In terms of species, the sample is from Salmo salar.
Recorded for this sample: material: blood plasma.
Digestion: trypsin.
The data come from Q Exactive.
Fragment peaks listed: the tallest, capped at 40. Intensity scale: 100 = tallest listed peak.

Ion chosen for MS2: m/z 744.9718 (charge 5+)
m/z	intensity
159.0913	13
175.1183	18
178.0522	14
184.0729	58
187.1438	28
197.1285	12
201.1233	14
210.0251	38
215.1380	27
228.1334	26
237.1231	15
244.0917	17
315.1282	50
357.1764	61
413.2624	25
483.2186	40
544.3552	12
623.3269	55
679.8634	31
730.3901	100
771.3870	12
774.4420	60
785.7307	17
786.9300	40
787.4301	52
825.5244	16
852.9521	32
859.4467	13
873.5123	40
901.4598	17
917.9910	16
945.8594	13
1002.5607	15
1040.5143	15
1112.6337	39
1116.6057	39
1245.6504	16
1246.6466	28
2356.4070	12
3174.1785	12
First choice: INELEGNSEGSDDSKIVVMMITLENEVTELQKR [90%]
Molecular formula: C155H262N42O59S2 | Calculated mass: 3719.8234 Da | Precursor error: -0.2 ppm | Share of listed intensity explained: 59% | Cleavages seen: 12 of 32 | Protein: Leucine-rich repeat-containing protein DDB_G0290503 isoform X1 (LOC106569441, A0ABM3CUI0) | Species: Salmo salar | Observed mass: 3719.823 Da | Order not shown by the fragments: I1-N2, L4-M20, T28-E29, L30-K32
Identified fragments:
175.1183 y1
544.3552 y4
774.4420 y6
873.5123 y7
1002.5607 y8
1116.6057 y9
1245.6504 y10
623.3269 y10^2
679.8634 y11^2
730.3901 y12^2
786.9300 y13^2
228.1334 b2
357.1764 b3
413.2624 y3-H2O
187.1438 int IT-CO
197.1285 int IT-H2O
201.1233 int VT
215.1380 int IT
244.0917 int NE
787.4301 y13^2+i